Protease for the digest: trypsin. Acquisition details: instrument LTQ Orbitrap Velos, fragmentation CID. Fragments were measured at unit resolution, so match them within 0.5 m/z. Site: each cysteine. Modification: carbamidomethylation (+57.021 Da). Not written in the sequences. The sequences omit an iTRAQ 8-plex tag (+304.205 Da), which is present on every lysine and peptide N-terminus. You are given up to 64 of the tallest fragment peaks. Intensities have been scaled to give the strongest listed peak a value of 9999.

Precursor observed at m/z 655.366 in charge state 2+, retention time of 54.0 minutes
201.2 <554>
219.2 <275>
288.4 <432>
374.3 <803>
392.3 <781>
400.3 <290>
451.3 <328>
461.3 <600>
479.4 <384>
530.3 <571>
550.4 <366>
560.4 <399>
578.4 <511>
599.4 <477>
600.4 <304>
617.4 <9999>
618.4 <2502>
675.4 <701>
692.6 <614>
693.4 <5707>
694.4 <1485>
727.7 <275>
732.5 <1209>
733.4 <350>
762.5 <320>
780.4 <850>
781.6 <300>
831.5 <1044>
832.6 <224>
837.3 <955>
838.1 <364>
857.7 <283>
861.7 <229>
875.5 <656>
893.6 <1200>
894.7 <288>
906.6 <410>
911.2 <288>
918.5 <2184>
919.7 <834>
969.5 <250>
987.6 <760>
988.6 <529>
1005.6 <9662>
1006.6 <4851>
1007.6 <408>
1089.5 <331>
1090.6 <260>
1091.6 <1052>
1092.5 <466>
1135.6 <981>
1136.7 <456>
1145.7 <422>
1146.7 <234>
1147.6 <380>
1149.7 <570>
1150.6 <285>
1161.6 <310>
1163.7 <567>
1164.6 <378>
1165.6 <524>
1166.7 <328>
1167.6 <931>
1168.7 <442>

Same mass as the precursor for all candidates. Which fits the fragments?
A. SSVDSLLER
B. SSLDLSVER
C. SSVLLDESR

A fits best.

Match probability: 99%
Peak labels: b1 (392.3), y3-NH3 (400.3), a2 (451.3), b2-H2O (461.3), b2 (479.4), y4 (530.3), a3 (550.4), b3-H2O (560.4), b3 (578.4), y5-H2O (599.4), y5 (617.4), y5 13C (618.4), b4-H2O (675.4), b4 (693.4), b4 13C (694.4), y6 (732.5), y6 13C (733.4), b5-H2O (762.5), b5 (780.4), b5 13C (781.6), y7 (831.5), y7 13C (832.6), b6-H2O (875.5), b6 (893.6), b6 13C (894.7), y8 (918.5), y8 13C (919.7), b8 (1135.6), b8 13C (1136.7)